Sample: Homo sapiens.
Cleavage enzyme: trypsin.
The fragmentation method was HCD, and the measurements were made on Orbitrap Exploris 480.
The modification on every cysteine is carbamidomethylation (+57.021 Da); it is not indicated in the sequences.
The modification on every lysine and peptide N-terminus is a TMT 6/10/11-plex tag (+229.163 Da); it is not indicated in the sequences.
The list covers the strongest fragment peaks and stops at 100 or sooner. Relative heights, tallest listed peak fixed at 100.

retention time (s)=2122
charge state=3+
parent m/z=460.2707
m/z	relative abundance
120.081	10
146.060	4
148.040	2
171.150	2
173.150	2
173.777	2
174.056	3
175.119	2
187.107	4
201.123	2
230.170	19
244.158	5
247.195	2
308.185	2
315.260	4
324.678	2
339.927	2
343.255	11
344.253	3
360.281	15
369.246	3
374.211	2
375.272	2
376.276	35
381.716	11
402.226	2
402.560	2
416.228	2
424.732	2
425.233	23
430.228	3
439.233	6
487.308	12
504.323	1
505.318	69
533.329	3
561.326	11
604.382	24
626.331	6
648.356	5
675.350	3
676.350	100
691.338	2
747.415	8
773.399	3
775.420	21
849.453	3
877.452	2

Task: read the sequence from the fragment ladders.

The precursor m/z of 460.2707 at charge 3+ translates to a neutral mass of 1377.790 Da.

y-ion series, C-terminus onward, starting at 19.018 (water plus a proton):
y1 376.276: +357.258 = K(+229.16)
y2 505.318: +129.042 = E
y3 604.382: +99.064 = V
End of the y ladder to MH+: 774.42 = a gap, left open

We read the b series from the N-terminus, starting from a proton (1.007):
b1 343.255: +342.248 = L/I with the terminal +229.16
b 561.326: +218.071 = a gap that may be A + M(+15.99), or M + S (this step gives no order)
b 676.350: +115.024 = D
b 775.420: +99.070 = V
Spacing between the final b ion and MH+ minus water: 585.37 = a gap, left open

These singly charged ions give only part of the sequence: L[218.071 Da]DVVEK. Any L could be I.

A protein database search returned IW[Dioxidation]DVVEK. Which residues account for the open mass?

The gap of 218.071 is W[Dioxidation], calculated 218.069.
Whole peptide: calculated 1377.791 Da, measured 1377.790.

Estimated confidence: 0.90
Explained peaks:
676.35 b3
505.32 y2
376.28 y1
604.38 y3
775.42 b4
230.17 tag ion
487.31 y2-H2O
343.26 b1
561.33 b2
648.36 a3
244.16 y2-H2O++
315.26 a1
533.33 a2